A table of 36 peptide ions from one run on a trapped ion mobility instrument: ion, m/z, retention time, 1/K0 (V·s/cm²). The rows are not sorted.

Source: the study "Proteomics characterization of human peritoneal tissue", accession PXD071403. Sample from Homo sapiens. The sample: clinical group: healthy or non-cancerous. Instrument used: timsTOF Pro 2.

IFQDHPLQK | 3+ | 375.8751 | 8.3 min | 0.700
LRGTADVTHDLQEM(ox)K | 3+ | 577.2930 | 9.8 min | 0.807
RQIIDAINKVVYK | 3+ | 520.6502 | 18.1 min | 0.807
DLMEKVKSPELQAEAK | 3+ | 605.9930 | 15.6 min | 0.820
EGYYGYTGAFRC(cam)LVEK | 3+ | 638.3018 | 26.3 min | 0.879
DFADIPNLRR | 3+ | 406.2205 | 19.9 min | 0.717
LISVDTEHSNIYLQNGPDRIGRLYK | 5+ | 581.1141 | 23.2 min | 0.825
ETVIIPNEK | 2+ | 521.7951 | 12.4 min | 0.817
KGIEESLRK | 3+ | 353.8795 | 4.9 min | 0.673
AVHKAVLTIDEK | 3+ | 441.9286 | 7.2 min | 0.765
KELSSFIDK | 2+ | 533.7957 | 11.9 min | 0.828
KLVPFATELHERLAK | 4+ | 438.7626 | 17.7 min | 0.734
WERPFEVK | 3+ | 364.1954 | 13.6 min | 0.717
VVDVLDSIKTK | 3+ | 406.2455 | 19.2 min | 0.736
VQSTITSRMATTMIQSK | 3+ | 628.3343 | 17.7 min | 0.832
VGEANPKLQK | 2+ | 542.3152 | 4.7 min | 0.848
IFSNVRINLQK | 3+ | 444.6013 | 17.7 min | 0.745
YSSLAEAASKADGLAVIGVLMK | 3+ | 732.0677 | 35.4 min | 0.995
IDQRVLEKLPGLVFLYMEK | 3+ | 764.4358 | 38.2 min | 0.897
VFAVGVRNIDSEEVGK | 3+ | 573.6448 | 18.2 min | 0.825
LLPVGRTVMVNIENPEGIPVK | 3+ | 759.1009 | 29.4 min | 0.894
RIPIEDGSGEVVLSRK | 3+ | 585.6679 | 14.2 min | 0.861
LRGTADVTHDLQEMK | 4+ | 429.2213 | 14.8 min | 0.753
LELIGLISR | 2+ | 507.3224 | 29.2 min | 0.830
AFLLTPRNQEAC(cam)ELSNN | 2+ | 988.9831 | 22.1 min | 1.106
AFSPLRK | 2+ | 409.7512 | 6.6 min | 0.750
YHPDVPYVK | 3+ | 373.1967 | 12.0 min | 0.733
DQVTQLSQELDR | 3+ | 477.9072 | 18.8 min | 0.772
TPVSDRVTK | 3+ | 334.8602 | 4.4 min | 0.680
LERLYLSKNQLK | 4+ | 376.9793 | 11.6 min | 0.715
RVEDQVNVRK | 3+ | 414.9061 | 4.6 min | 0.714
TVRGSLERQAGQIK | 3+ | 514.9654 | 7.5 min | 0.787
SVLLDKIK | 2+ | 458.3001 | 12.5 min | 0.814
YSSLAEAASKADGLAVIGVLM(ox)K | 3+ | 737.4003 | 31.5 min | 1.005
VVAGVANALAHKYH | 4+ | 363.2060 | 12.4 min | 0.693
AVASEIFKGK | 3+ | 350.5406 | 10.7 min | 0.724